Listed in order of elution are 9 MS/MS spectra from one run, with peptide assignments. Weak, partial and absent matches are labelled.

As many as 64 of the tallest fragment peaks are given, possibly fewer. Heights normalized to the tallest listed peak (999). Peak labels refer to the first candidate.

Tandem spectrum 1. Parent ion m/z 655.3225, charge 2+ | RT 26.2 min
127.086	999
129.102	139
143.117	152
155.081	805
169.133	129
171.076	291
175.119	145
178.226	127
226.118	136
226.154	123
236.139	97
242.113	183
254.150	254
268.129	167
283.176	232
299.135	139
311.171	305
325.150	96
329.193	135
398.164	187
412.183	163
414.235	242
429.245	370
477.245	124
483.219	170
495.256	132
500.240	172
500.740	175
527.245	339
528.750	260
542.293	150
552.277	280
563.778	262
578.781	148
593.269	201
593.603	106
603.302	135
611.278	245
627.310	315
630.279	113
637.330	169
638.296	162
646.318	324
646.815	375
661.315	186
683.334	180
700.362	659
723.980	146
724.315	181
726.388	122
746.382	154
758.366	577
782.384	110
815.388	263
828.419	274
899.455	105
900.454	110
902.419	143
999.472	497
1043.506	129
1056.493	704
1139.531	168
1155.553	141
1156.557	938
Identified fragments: {"a2": 127.086, "b2": 155.081, "a3": 226.154, "b3-H2O": 236.139, "int GPS": 242.113, "b3": 254.150, "a4": 283.176, "int GPSG": 299.135, "b4": 311.171, "b6-H2O": 477.245, "b6": 495.256, "y11++": 500.240, "y11++ 13C": 500.740, "y12++": 528.750, "b7": 552.277, "prec-H2O++": 646.318, "prec-H2O++ 13C": 646.815, "y7": 661.315, "b9": 746.382, "y8": 758.366, "y9": 815.388, "y10": 902.419, "y11": 999.472, "y12": 1056.493, "y13": 1155.553}
Suggested sequence: GPVGPSGPPGKDGTS
Posterior probability: 0.99
PTMs: none | Molecular formula: C55H88N16O21 | Calculated mass: 1308.6310 Da | Bonds covered: 8 of 14 | Peptide ends: one end was not made by the enzyme | Order taken from the database: G1-P2, G10-S15

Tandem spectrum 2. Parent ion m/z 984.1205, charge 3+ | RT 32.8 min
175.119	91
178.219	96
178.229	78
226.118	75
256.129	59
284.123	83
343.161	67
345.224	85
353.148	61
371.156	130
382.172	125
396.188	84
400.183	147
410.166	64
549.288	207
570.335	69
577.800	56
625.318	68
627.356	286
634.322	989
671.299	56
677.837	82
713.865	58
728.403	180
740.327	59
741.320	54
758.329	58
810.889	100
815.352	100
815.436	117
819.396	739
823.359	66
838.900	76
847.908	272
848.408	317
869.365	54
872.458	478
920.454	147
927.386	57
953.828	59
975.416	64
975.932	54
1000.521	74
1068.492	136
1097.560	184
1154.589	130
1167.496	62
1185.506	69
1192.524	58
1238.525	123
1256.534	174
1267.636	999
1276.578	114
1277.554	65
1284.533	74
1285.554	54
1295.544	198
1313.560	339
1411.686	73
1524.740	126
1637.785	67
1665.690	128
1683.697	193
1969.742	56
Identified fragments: {"y1": 175.119, "int PQ": 226.118, "b3": 256.129, "int GP(ox)P(ox)": 284.123, "int PTGS": 343.161, "y3": 345.224, "int SGP(ox)P(ox)": 371.156, "b5-H2O": 382.172, "int P(ox)GPQ": 396.188, "b5": 400.183, "y11++": 549.288, "y5": 570.335, "y12++": 577.800, "y13-H2O++": 625.318, "y6": 627.356, "y13++": 634.322, "b8": 671.299, "y14++": 677.837, "y7": 728.403, "b9-H2O": 740.327, "b9": 758.329, "y17-NH3++": 810.889, "b10": 815.352, "y8": 815.436, "y17++": 819.396, "y18-H2O++": 838.900, "y18++": 847.908, "y18++ 13C": 848.408, "y9": 872.458, "y10": 1000.521, "y23++": 1068.492, "y11": 1097.560, "y12": 1154.589, "b14-H2O": 1167.496, "b14": 1185.506, "b15-H2O": 1238.525, "b15": 1256.534, "y13": 1267.636, "b16-H2O": 1295.544, "b16": 1313.560, "y15": 1411.686, "y16": 1524.740, "y17": 1637.785, "b20-H2O": 1665.690, "b20": 1683.697}
Suggested sequence: GPTGSP(ox)GTSGP(ox)P(ox)GSAGP(ox)P(ox)GSP(ox)GPQGSTGPQGIR
Posterior probability: 0.70

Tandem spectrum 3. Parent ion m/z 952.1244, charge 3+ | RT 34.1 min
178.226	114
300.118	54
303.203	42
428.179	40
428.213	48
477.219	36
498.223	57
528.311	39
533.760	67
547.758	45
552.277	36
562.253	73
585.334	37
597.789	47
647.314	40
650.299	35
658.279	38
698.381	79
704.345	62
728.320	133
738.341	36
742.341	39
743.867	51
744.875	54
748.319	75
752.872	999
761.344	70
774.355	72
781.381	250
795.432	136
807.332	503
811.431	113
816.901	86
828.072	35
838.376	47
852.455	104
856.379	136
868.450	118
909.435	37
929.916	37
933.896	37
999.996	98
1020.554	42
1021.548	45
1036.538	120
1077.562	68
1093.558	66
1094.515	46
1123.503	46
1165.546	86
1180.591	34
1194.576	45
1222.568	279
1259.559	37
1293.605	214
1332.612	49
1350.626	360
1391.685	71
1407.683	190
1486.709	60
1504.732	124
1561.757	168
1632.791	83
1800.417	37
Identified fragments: {"int P(ox)GE": 300.118, "y3": 303.203, "b5": 428.179, "int P(ox)GEK": 428.213, "b11++": 477.219, "y5": 528.311, "int P(ox)GPQGV": 552.277, "b13++": 562.253, "y6": 585.334, "y7": 698.381, "y16++": 704.345, "b8": 742.341, "y17-H2O++": 743.867, "y17++": 752.872, "y18++": 781.381, "y8": 795.432, "y19++": 816.901, "y9": 852.455, "b10": 856.379, "y31+++": 909.435, "y23++": 999.996, "y11": 1036.538, "y12": 1093.558, "b13": 1123.503, "y13": 1180.591, "a14": 1194.576, "b14": 1222.568, "b15": 1293.605, "b16-H2O": 1332.612, "b16": 1350.626, "y16": 1407.683, "y17": 1504.732, "y18": 1561.757, "y19": 1632.791}
Suggested sequence: GAP(ox)GEKGEGGPP(ox)GVAGPP(ox)GGSGP(ox)AGPP(ox)GPQGVK
Posterior probability: 0.50
Other candidates: GAP(ox)GEKGEGGPP(ox)GVAGPP(ox)GGSGPAGP(ox)P(ox)GPQGVK, probability 0.20

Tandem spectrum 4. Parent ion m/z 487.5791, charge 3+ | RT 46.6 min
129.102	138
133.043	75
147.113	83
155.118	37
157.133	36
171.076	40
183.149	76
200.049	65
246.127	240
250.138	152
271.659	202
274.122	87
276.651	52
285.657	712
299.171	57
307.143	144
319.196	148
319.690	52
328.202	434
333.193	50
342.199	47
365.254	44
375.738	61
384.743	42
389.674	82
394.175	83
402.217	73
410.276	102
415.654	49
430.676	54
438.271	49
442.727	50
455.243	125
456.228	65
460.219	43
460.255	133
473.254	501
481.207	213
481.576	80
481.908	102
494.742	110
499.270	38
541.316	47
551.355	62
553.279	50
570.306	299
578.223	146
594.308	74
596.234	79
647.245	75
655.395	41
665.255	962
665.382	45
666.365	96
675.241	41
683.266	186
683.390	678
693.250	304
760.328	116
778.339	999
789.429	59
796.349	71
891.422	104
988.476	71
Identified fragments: no ion series assigned
Suggested sequence: unidentified

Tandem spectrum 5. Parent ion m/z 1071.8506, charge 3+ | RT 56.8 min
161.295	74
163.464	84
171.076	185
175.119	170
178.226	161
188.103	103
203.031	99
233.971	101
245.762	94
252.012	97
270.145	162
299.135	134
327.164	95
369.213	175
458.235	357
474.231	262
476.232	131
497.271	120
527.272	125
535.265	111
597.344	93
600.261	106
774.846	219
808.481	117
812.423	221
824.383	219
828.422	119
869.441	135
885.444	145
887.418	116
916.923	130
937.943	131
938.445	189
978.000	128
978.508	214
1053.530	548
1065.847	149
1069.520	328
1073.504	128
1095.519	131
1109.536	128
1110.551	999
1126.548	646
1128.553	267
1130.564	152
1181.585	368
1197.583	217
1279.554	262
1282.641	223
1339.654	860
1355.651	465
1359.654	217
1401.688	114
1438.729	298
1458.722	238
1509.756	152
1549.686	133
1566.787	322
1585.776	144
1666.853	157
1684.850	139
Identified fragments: {"int GP(ox)": 171.076, "y1": 175.119, "int P(ox)GV": 270.145, "b4": 299.135, "int TAGP": 327.164, "int P(ox)GVV": 369.213, "y4": 458.235, "int P(ox)GVVGA": 497.271, "y11++": 527.272, "b17++": 774.846, "y8": 812.423, "b18++": 824.383, "y9": 869.441, "b21++": 937.943, "b21++ 13C": 938.445, "y11": 1053.530, "prec-H2O+++": 1065.847, "y12": 1110.551, "y13": 1181.585, "b14": 1279.554, "y14": 1282.641, "y15": 1339.654, "y31++": 1401.688, "y16": 1438.729, "y17": 1509.756, "y18": 1566.787}
Suggested sequence: GPSGP(ox)P(ox)GPDGNKGEP(ox)GVVGAVGTAGPSGPSGLPGER
Posterior probability: 0.20
Other candidates: GP(ox)SGPP(ox)GPDGNKGEP(ox)GVVGAVGTAGPSGPSGLPGER, probability 0.15

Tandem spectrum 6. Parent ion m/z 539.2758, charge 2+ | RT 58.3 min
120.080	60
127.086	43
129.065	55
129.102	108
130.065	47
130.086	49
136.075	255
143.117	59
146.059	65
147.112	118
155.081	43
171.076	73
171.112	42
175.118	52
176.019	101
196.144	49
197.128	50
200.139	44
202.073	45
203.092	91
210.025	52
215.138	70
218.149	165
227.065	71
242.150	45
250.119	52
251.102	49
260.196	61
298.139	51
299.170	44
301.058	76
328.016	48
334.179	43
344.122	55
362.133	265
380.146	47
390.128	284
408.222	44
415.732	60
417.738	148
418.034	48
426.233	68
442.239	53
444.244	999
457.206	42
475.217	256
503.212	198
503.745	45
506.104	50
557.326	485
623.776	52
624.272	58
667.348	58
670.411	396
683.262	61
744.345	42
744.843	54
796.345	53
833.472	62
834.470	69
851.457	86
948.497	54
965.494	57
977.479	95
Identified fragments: {"y1-H2O": 129.102, "y1-NH3": 130.086, "immonium Y": 136.075, "y1": 147.112, "y2-H2O": 200.139, "y2": 218.149, "b2-H2O": 227.065, "int PEA": 298.139, "a3": 380.146, "b3-H2O": 390.128, "y4-H2O": 426.233, "y4": 444.244, "b4-H2O": 503.212, "y5": 557.326, "y6": 670.411, "y7": 833.472, "y8": 948.497}
Suggested sequence: EN(deam)YLLPEAK
Posterior probability: 0.98
PTMs: deamidation on N2 | Molecular formula: C49H76N10O17 | Calculated mass: 1076.5390 Da | Bonds covered: 7 of 8 | Order taken from the database: P6-E7

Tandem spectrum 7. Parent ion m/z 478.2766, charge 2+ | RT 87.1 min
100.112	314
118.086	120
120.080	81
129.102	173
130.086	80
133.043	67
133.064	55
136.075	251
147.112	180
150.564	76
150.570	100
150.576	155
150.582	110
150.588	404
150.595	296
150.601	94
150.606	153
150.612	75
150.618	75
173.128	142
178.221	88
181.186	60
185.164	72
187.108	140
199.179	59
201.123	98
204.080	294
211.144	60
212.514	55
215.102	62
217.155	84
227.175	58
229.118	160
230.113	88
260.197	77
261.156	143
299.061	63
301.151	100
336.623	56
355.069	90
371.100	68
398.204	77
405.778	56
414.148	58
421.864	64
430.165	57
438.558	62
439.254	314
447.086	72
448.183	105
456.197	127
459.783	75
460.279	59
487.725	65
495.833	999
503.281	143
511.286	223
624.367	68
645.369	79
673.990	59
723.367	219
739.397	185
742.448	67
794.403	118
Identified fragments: {"y1": 118.086, "y2": 217.155, "b3": 230.113, "b4": 301.151, "b5": 398.204, "b6": 511.286, "b7": 624.367, "b8": 739.397}
Suggested sequence: TGAAPIIDVV
Posterior probability: 0.90
PTMs: none | Molecular formula: C43H74N10O14 | Calculated mass: 954.5386 Da | Bonds covered: 7 of 9 | Peptide ends: one end was not made by the enzyme | Order taken from the database: T1-A3

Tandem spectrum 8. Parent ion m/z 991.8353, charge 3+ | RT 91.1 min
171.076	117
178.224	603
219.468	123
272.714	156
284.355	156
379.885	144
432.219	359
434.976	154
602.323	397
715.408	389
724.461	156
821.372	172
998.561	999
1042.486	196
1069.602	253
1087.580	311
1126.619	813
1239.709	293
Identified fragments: no ion series assigned
Suggested sequence: no confident match

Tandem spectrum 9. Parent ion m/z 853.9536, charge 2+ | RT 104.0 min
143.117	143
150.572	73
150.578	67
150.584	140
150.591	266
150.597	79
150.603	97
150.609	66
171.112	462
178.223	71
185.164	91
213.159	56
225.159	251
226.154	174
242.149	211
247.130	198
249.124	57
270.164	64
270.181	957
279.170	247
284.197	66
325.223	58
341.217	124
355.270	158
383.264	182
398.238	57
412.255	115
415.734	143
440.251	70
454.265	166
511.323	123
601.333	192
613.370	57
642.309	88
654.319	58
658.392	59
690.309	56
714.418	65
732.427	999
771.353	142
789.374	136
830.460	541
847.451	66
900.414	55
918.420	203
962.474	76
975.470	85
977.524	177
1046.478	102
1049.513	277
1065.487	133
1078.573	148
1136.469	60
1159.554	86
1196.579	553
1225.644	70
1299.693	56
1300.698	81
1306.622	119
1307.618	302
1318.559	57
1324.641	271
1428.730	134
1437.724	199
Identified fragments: {"a2": 143.117, "b2": 171.112, "int VI-CO": 185.164, "int VI": 213.159, "int PK": 226.154, "int IQ": 242.149, "b3": 270.181, "y2": 279.170, "int AVI": 284.197, "int PKV": 325.223, "int VIQ": 341.217, "a4": 355.270, "b4": 383.264, "int AVIQ": 412.255, "int DPKV": 440.251, "int PKVE": 454.265, "b5": 511.323, "int PKVEF": 601.333, "b6": 658.392, "y6-H2O": 714.418, "y6": 732.427, "y7": 847.451, "y8": 962.474, "b9": 975.470, "y9": 1049.513, "y10": 1196.579, "b12": 1299.693, "b12 13C": 1300.698, "y11-H2O": 1306.622, "y11-NH3": 1307.618, "y11": 1324.641, "b13": 1428.730, "y12": 1437.724}
Suggested sequence: VAVIQFSDDPKVEFL
Posterior probability: 0.99
PTMs: none | Molecular formula: C80H123N17O24 | Calculated mass: 1705.8927 Da | Bonds covered: 10 of 14 | Peptide ends: one end was not made by the enzyme | Order taken from the database: V1-A2, P10-V12, F14-L15

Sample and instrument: Species of origin: Homo sapiens. The study characterizes the extracellular matrix of primary liver cancers (hepatocellular carcinoma and cholangiocarcinoma) by decellularizing tumor and adjacent liver tissue and profiling the matrix proteome, alongside mechanical testing. Tumor and adjacent non-tumor matrix scaffolds from patients were analyzed by label-free proteomics, some with repeat injections. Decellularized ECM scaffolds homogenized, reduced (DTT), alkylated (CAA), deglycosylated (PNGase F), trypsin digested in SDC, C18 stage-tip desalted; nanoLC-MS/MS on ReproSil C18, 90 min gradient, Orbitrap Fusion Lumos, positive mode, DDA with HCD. Protein digestion was performed with trypsin. The fragmentation method was HCD, and the measurements were made on Orbitrap Fusion Lumos.